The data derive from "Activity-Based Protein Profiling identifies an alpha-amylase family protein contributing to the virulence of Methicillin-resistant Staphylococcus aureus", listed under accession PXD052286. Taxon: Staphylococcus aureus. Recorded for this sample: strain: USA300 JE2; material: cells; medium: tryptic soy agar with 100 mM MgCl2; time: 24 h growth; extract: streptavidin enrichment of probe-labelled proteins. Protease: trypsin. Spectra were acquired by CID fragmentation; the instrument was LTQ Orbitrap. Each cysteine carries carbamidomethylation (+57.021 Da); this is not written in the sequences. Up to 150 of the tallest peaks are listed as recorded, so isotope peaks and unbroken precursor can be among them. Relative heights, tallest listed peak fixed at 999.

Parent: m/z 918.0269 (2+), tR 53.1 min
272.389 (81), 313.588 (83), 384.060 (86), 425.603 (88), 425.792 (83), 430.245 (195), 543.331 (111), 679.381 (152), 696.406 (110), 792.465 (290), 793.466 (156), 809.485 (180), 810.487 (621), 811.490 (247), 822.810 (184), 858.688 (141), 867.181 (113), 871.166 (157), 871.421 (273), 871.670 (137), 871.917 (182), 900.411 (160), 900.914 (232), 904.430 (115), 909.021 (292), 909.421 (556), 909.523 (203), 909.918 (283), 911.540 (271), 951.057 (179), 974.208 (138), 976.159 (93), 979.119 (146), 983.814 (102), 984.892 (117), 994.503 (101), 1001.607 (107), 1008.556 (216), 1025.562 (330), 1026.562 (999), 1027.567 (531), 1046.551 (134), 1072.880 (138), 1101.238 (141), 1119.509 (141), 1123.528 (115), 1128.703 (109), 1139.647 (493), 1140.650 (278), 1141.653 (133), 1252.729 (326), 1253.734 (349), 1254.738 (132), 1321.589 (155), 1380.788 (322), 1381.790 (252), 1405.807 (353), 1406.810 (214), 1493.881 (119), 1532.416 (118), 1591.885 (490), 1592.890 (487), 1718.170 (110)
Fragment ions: 430.25 y3; 543.33 y4; 810.49 y7; 911.54 y8; 1026.56 y9; 1139.65 y10; 1252.73 y11; 1380.79 y12; 1493.88 y13; 696.41 b7; 809.49 b8; 1025.56 b10; 1405.81 b14; 1591.89 b15; 1008.56 y9-H2O; 679.38 b7-NH3; 792.47 b8-NH3; 909.02 p-H2O++; 793.47 b8-NH3 isotope; 811.49 y7 isotope; 909.52 p-H2O++ isotope; 1027.57 y9 isotope; 1140.65 y10 isotope; 1141.65 y10 2nd isotope; 1253.73 y11 isotope; 1254.74 y11 2nd isotope; 1381.79 y12 isotope; 1406.81 b14 isotope; 1592.89 b15 isotope
Assignment: VGNALQLLDTPGILWPK [confident]
PTMs: none | Chemical formula: C86H139N21O23 | Calculated monoisotopic mass: 1834.0353 Da | Mass error: +2.2 ppm | Bonds covered: 10 of 16 | Neutral mass: 1834.039 Da